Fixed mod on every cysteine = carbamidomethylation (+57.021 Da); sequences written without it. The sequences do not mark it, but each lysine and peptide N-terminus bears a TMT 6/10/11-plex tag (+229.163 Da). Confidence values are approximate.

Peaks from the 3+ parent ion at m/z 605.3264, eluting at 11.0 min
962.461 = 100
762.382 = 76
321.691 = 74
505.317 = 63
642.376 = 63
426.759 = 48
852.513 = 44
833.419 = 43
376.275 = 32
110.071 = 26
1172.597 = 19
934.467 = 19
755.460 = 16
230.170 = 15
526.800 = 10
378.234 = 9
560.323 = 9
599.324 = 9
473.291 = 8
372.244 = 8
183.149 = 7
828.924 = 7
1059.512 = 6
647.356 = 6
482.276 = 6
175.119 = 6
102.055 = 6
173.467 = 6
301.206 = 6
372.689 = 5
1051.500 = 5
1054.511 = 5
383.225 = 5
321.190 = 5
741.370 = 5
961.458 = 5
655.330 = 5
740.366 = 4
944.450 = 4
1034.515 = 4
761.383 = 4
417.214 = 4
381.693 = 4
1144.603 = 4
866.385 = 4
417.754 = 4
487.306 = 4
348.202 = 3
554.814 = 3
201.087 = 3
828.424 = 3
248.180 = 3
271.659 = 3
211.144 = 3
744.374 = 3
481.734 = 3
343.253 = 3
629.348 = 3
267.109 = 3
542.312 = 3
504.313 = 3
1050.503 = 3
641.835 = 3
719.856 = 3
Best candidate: AATSSDAEPLHEK
Certainty: 99%
Modifications: only the fixed ones; Formula: C72[13C]8H130N18[15N]2O27; Calculated monoisotopic mass: 1812.9623 Da; Mass error: -2.7 ppm; Intensity explained: 88%; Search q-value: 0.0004; Source protein: Terpene cyclase/mutase family member (CTHT_0027770, G0S783); Order taken from the database: none
Fragment assignments: immonium E (102.055), immonium H (110.071), PL-CO internal (183.149), AE internal (201.087), PL internal (211.144), whole tag (230.170), HE internal (267.109), b1+ (301.206), y3++ (321.691), PLH internal (348.202), b2+ (372.244), y1+ (376.275), y4++ (378.234), y5-H2O++ (417.754), y5++ (426.759), b3+ (473.291), y6-H2O++ (482.276), y2-H2O+ (487.306), y2+ (505.317), y7++ (526.800), b4-H2O+ (542.312), b4+ (560.323), prec-H2O+++ (599.324), b5-H2O+ (629.348), y3+ (642.376), b5+ (647.356), b11++ (655.330), b12++ (719.856), b6-H2O+ (744.374), y4+ (755.460), b6+ (762.382), b7+ (833.419), y5+ (852.513), a8+ (934.467), b8-H2O+ (944.450), b8+ (962.461), b9+ (1059.512), a10+ (1144.603), b10+ (1172.597)

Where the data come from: The sample is from Thermochaetoides thermophila. Recorded for this sample: strain: CGMCC 3.17990; material: mycelium; medium: CCM medium; time: 3 days growth; temperature: 30, 50 and 55 °C mixed in one TMT set; fraction: 2. The enzyme used for digestion was trypsin. MS/MS on Q Exactive Plus, fragmentation by HCD.